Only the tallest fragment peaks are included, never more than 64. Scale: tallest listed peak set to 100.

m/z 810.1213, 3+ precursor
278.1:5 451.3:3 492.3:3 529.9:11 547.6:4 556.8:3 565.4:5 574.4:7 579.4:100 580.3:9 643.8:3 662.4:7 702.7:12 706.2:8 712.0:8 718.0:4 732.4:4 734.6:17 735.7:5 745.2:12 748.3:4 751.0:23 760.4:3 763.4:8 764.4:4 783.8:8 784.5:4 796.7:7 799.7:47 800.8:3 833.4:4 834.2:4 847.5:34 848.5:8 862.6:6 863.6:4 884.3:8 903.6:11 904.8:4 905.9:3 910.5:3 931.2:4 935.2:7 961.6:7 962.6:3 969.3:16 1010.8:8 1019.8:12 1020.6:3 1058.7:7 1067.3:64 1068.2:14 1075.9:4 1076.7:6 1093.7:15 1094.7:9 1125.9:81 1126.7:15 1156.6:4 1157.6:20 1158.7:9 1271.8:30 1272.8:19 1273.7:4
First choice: [+304.2071]-VAVSADPNVPNVVVTGLTLVC[+57.0215] - almost certain
Modified residues: a TMTpro tag on the N-terminus and carbamidomethylation on C21 | Molecular formula: C101[13C]7H183N25[15N]2O33S | Error: +2.2 ppm | Explained intensity: 63% | Bonds covered: 13 of 20 | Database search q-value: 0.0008 | Protein's organism: Homo sapiens | Specificity: one end was not made by the enzyme | Order not fixed by the main ion series: V1-V3, S4-A5, P7-N8, P10-V12, G16-L17
Ions assigned:
278.1 5 y2
451.3 3 ?
492.3 3 y4
529.9 11 b8++
547.6 4 ?
556.8 3 ?
565.4 5 ?
574.4 7 b3
579.4 100 b9++
580.3 9 ?
643.8 3 ?
662.4 7 y6
702.7 12 ?
706.2 8 ?
712.0 8 ?
718.0 4 ?
732.4 4 b5
734.6 17 b12++
735.7 5 ?
745.2 12 ?
748.3 4 ?
751.0 23 ?
760.4 3 ?
763.4 8 y7
764.4 4 y7 13C
783.8 8 ?
784.5 4 ?
796.7 7 ?
799.7 47 ?
800.8 3 ?
833.4 4 ?
834.2 4 ?
847.5 34 b6
848.5 8 b6 13C
862.6 6 y8
863.6 4 ?
884.3 8 b15++
903.6 11 b16-H2O++
904.8 4 ?
905.9 3 ?
910.5 3 ?
931.2 4 ?
935.2 7 ?
961.6 7 y9
962.6 3 y9 13C
969.3 16 b17++
1010.8 8 ?
1019.8 12 b18++
1020.6 3 ?
1058.7 7 b8
1067.3 64 b19-H2O++
1068.2 14 ?
1075.9 4 ?
1076.7 6 ?
1093.7 15 ?
1094.7 9 ?
1125.9 81 b20++
1126.7 15 ?
1156.6 4 ?
1157.6 20 b9
1158.7 9 b9 13C
1271.8 30 y12
1272.8 19 y12 13C
1273.7 4 ?

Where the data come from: Material from Homo sapiens was analysed. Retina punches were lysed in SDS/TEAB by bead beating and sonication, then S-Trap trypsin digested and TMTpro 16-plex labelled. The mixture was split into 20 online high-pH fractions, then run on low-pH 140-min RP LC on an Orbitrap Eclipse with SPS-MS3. The sample: material: retina (macular punch inferior to fovea); mixed in multiplex: post-mortem interval 12 h and 18 h, 7 donors; fraction: high pH fraction 29% acetonitrile. Digested with trypsin. MS/MS on Orbitrap Eclipse, fragmentation by CID. MS2 resolution: low (0.5 m/z tolerance).